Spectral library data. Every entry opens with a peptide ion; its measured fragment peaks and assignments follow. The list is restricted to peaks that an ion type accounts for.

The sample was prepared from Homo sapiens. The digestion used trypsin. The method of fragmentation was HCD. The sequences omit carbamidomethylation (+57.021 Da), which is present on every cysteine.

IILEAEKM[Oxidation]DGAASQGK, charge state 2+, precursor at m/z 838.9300
101.072 ; intensité 8 Q immonium
102.056 ; intensité 4 E immonium
129.103 ; intensité 58 y1-H2O
130.087 ; intensité 17 y1-NH3
147.113 ; intensité 21 y1
186.123 ; intensité 4 y2-H2O
199.181 ; intensité 100 a2
201.087 ; intensité 4 int EA
204.135 ; intensité 38 y2
215.139 ; intensité 12 int LE-CO
227.176 ; intensité 83 b2
240.134 ; intensité 12 int EK-H2O
243.134 ; intensité 22 int LE
258.146 ; intensité 4 int EK
315.166 ; intensité 15 y3-NH3
332.193 ; intensité 13 y3
340.259 ; intensité 12 b3
356.219 ; intensité 9 int ILE
419.224 ; intensité 24 y4
427.256 ; intensité 8 int ILEA
443.213 ; intensité 10 int LEAE
469.303 ; intensité 12 b4
490.262 ; intensité 13 y5
618.322 ; intensité 30 y7
693.848 ; intensité 17 y14-CH4SO++
725.841 ; intensité 13 y14++
733.349 ; intensité 16 y8
806.932 ; intensité 20 precursor-CH4SO++
816.382 ; intensité 28 y9-CH4SO
880.379 ; intensité 11 y9
1008.479 ; intensité 13 y10
1120.494 ; intensité 4 y11-NH3
1144.564 ; intensité 17 y12-CH4SO
1208.549 ; intensité 9 y12
1209.546 ; intensité 10 y12 13C
1337.598 ; intensité 5 y13
1386.690 ; intensité 5 y14-CH4SO
1450.683 ; intensité 5 y14
Estimated confidence: 0.99

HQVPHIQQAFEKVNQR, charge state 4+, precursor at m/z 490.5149
110.072 ; intensité 100 H immonium
120.081 ; intensité 46 F immonium
175.120 ; intensité 20 y1
235.119 ; intensité 11 int PH
242.151 ; intensité 6 int IQ
249.098 ; intensité 10 b2-NH3
266.125 ; intensité 22 b2
300.157 ; intensité 54 b5++
322.695 ; intensité 18 y5++
347.184 ; intensité 16 b9+++
356.700 ; intensité 13 b6++
365.193 ; intensité 38 b3
400.194 ; intensité 10 y3-NH3
417.221 ; intensité 73 y3
420.727 ; intensité 22 b7++
462.251 ; intensité 11 b4
484.758 ; intensité 50 b8++
486.260 ; intensité 25 precursor-NH3++++
486.511 ; intensité 15 precursor-NH3++++ 13C
499.937 ; intensité 12 y12+++
500.271 ; intensité 14 y12+++ 13C
516.290 ; intensité 99 y4
520.276 ; intensité 75 b9++
532.290 ; intensité 24 y13+++
551.299 ; intensité 18 y9-H2O++
551.792 ; intensité 27 y9-NH3++
560.299 ; intensité 15 y9++
593.810 ; intensité 15 b10++
599.305 ; intensité 41 b5
615.322 ; intensité 19 y10-H2O++
615.819 ; intensité 37 y10-NH3++
624.334 ; intensité 23 y10++
644.387 ; intensité 35 y5
680.870 ; intensité 28 y11++
712.390 ; intensité 9 b6
773.427 ; intensité 25 y6
797.928 ; intensité 20 y13++
920.493 ; intensité 20 y7
991.541 ; intensité 14 y8
1119.603 ; intensité 5 y9
Estimated confidence: 0.99

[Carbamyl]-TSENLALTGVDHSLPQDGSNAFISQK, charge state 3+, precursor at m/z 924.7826
214.083 ; intensité 12 b2-H2O
226.118 ; intensité 11 int PQ
244.093 ; intensité 7 int EN
331.126 ; intensité 16 int SEN
343.126 ; intensité 12 b3-H2O
361.136 ; intensité 15 b3
362.204 ; intensité 37 y3
475.179 ; intensité 35 b4
475.287 ; intensité 11 y4
571.237 ; intensité 8 b5-NH3
588.262 ; intensité 70 b5
637.811 ; intensité 7 y12-NH3++
642.271 ; intensité 7 b6-NH3
646.318 ; intensité 100 y12++
659.299 ; intensité 36 b6
772.379 ; intensité 10 b7
781.381 ; intensité 5 b15-NH3++
807.432 ; intensité 4 y7
814.905 ; intensité 4 y15++
872.419 ; intensité 13 y16++
876.453 ; intensité 8 y8-H2O
894.471 ; intensité 23 y8
913.447 ; intensité 8 y17-NH3++
950.465 ; intensité 49 y18++
951.484 ; intensité 40 y9
992.483 ; intensité 9 y19-NH3++
1000.985 ; intensité 45 y19++
1048.527 ; intensité 10 y20-H2O++
1057.529 ; intensité 37 y20++
1058.029 ; intensité 55 y20++ 13C
1084.538 ; intensité 10 y21-NH3++
1093.049 ; intensité 74 y21++
1141.074 ; intensité 8 y22-NH3++
1149.593 ; intensité 19 y22++
1206.612 ; intensité 21 y23++
1291.627 ; intensité 91 y12
1314.644 ; intensité 7 y25++
1368.640 ; intensité 12 b13
1463.706 ; intensité 13 b14-H2O
1464.716 ; intensité 13 b14-H2O 13C
1481.728 ; intensité 41 b14
Estimated confidence: 0.99